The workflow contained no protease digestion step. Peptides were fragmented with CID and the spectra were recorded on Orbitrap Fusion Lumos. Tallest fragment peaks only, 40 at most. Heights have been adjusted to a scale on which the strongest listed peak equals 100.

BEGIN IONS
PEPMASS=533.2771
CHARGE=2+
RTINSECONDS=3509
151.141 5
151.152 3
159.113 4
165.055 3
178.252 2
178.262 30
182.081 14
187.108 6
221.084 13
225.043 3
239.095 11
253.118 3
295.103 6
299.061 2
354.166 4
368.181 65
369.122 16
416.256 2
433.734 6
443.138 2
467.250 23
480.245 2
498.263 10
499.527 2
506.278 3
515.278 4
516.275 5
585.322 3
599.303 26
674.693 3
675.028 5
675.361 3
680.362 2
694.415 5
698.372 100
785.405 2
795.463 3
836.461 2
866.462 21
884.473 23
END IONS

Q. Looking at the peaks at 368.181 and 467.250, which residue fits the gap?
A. Spacing 99.069 -> valine (V), residue mass 99.068.

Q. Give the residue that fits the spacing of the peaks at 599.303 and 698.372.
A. The residue matching the gap of 99.069 is valine (V), residue mass 99.068.

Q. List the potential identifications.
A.
1) EVQEIVSVY, probability 0.99

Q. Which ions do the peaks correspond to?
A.
mz,ion
159.113,int(VS-CO)
182.081,y1
187.108,int(VS)
368.181,y3
467.250,y4
599.303,b5
680.362,b6-H2O
698.372,b6
785.405,b7
866.462,b8-H2O
884.473,b8

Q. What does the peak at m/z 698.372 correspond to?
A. The peak at m/z 698.372 belongs to b6, i.e. the first 6 residues (EVQEIV), charge 1+.

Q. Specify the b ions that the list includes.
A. b5, b6, b7 and b8.